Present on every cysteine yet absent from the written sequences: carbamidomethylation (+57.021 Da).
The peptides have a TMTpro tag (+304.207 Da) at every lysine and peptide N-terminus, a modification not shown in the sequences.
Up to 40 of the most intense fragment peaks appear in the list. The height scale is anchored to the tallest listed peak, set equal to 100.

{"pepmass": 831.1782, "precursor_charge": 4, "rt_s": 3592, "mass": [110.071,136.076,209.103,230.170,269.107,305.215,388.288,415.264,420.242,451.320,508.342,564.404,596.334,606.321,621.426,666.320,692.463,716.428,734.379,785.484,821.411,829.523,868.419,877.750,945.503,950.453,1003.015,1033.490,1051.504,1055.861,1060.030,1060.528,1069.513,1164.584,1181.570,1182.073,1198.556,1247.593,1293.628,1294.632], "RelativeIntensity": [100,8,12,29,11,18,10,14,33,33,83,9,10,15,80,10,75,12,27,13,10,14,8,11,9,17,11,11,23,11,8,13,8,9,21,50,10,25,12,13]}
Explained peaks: {"y(1)": 451.320, "y(2)": 508.342, "y(3)": 621.426, "y(4)": 692.463, "y(5)": 829.523, "y(5)^2+": 415.264, "b(1)": 420.242, "b(2)": 606.321, "b(3)": 734.379, "b(4)": 821.411, "b(5)": 950.453, "b(6)": 1051.504, "b(7)": 1164.584, "b(8)": 1293.628, "b(12)^2+": 1060.030, "b(14)^2+": 1181.570, "b(6)-H2O": 1033.490, "int. HA": 209.103, "int. MH": 269.107, "immonium H": 110.071, "immonium Y": 136.076, "cleaved tag": 305.215, "b(12)^2+ 13C": 1060.528, "b(14)^2+ 13C": 1182.073, "b(8) 13C": 1294.632}
Candidate: DWQSETIEYKDDQDMHALGK (firm)
Formula: C127[13C]21H228N30[15N]6O47S; Precursor mass error: +1.0 ppm; Share of listed intensity explained: 79%; Backbone bonds with an ion: 15 of 19; Protein match: Cordon-bleu protein-like 1 (COBLL1, Q53SF7); Species: Homo sapiens

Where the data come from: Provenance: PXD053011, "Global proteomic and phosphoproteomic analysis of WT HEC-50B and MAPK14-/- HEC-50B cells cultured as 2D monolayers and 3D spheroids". Organism(s): Homo sapiens. Digested with trypsin. The measurements used Orbitrap Exploris 480 as the mass spectrometer and HCD for fragmentation.